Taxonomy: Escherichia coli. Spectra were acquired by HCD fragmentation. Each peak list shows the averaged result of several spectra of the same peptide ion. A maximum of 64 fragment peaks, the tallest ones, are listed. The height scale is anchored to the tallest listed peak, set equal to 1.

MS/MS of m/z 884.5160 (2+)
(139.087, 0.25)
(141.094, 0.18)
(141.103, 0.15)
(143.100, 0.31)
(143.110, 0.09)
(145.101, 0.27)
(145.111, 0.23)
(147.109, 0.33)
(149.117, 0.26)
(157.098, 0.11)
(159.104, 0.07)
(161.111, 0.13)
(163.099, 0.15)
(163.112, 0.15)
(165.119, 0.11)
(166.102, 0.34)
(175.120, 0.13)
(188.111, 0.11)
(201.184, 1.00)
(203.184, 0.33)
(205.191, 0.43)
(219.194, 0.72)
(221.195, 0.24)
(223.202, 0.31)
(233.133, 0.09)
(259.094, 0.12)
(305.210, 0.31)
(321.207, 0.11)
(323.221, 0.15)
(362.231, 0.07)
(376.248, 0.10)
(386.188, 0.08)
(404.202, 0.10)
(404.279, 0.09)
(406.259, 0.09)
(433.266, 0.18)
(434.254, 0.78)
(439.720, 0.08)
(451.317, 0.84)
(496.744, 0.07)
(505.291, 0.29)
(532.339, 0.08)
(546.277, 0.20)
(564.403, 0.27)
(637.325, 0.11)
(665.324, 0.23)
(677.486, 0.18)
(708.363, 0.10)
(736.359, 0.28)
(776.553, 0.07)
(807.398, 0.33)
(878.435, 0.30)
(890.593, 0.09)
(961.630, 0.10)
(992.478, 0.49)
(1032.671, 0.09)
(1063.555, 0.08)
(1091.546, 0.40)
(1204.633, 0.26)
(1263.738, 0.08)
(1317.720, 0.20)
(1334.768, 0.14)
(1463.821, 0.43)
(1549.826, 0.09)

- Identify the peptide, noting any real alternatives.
  (itraq8)-EAC(cam)AAANVLLK(itraq8) [high, 99%]

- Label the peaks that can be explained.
  305.210 -> intact tag | 406.259 -> a1 | 434.254 -> b1 | 451.317 -> y1 | 505.291 -> b2 | 564.403 -> y2 | 637.325 -> a3 | 665.324 -> b3 | 677.486 -> y3 | 708.363 -> a4 | 736.359 -> b4 | 776.553 -> y4 | 807.398 -> b5 | 878.435 -> b6 | 890.593 -> y5 | 961.630 -> y6 | 992.478 -> b7 | 1032.671 -> y7 | 1063.555 -> a8 | 1091.546 -> b8 | 1204.633 -> b9 | 1263.738 -> y9 | 1317.720 -> b10 | 1334.768 -> y10

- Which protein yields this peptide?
  Deoxyribose-phosphate aldolase (deoC, P0A6L0), residues 127 to 137.